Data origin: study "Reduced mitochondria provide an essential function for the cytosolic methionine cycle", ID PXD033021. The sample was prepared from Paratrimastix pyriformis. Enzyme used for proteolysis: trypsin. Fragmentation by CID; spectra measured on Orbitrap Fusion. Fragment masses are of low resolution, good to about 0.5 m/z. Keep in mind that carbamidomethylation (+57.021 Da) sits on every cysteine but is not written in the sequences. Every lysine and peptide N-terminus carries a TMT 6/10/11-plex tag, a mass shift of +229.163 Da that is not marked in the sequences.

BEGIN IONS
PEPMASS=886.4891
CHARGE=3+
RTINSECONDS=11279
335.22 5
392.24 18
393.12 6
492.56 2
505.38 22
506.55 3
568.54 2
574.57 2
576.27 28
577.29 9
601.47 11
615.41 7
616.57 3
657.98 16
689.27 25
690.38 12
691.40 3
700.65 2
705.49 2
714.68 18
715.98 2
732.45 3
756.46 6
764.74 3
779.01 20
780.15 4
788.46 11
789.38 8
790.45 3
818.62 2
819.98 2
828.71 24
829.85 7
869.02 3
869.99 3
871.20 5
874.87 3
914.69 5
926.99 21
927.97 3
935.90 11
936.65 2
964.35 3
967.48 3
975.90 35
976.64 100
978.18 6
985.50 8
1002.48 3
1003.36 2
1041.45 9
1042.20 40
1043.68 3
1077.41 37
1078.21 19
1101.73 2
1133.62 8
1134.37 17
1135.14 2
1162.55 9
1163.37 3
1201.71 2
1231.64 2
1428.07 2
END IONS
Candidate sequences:
1. SQAVANNSEALIEVLTVIALGCR, probability 0.99
Modified residues: only the fixed ones
Error: +1.3 ppm
Precursor neutral mass: 2656.445 Da
Order taken from the database: S1-V4, A5-N7, S8-E9, L15-T16, C22-R23
Fragment matches:
y2	335.22
y3	392.24
y4	505.38
y5	576.27
y6	689.27
y7	788.46
y9	1002.48
y10	1101.73
y14++	764.74
b4	615.41
b7	914.69
b10	1201.71
b10++	601.47
b11++	657.98
b12++	714.68
b13++	779.01
b14++	828.71
b16++	935.90
b18++	1041.45
b19++	1077.41
b20++	1133.62
b12-H2O++	705.49
b17-H2O++	975.90
b16-H2O++ or b16-NH3++	926.99
y9-NH3 or b17++	985.50
y3 isotope	393.12
y4 isotope	506.55
y5 isotope	577.29
b4 isotope	616.57
y6 isotope	690.38
y9 isotope	1003.36